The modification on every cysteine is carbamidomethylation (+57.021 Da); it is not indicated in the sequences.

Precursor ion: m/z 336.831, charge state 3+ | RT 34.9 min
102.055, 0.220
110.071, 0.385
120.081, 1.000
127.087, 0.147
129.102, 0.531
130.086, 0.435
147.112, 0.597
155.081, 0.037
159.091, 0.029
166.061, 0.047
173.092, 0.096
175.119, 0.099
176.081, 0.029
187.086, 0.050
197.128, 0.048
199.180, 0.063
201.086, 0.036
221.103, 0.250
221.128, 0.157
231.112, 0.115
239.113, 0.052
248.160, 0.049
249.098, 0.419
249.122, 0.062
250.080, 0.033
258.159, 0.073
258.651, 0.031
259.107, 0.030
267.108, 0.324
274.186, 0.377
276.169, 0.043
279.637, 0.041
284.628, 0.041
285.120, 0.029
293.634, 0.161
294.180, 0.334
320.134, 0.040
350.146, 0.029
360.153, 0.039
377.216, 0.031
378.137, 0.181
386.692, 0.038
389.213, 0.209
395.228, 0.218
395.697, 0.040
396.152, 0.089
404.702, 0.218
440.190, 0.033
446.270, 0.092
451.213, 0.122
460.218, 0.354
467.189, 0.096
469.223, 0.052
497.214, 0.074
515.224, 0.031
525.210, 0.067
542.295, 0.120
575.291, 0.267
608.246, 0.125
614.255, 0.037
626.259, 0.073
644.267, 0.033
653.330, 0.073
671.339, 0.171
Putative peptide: AEHEFTFK
Certainty: very high
Molecular formula: C47H65N11O14 | Calculated monoisotopic mass: 1007.4712 Da | Cleavages seen: 7 of 7 | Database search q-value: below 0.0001 | Taxon: Marchantia polymorpha | Order taken from the database: none
Fragment annotation:
147.112 → y1
294.180 → y2
395.228 → y3
542.295 → y4
671.339 → y5
404.702 → y6++
469.223 → y7++
201.086 → b2
467.189 → b4
614.255 → b5
129.102 → y1-H2O
130.086 → y1-NH3
276.169 → y2-H2O
377.216 → y3-H2O
653.330 → y5-H2O
395.697 → y6-H2O++
460.218 → y7-H2O++
320.134 → b3-H2O
173.092 → a2
221.128 → FT-CO internal
231.112 → FT-H2O internal
239.113 → EH-CO internal
249.098 → EH-H2O internal
249.122 → FT internal
267.108 → EH internal
378.137 → EHE-H2O internal
396.152 → EHE internal
515.224 → HEFT internal
102.055 → imm(E)
110.071 → imm(H)
120.081 → imm(F)

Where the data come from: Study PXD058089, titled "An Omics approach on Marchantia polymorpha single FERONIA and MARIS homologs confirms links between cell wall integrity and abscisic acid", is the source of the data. Sample organism: Marchantia polymorpha. The enzyme used for digestion was trypsin. Acquisition: HCD on Q Exactive Plus.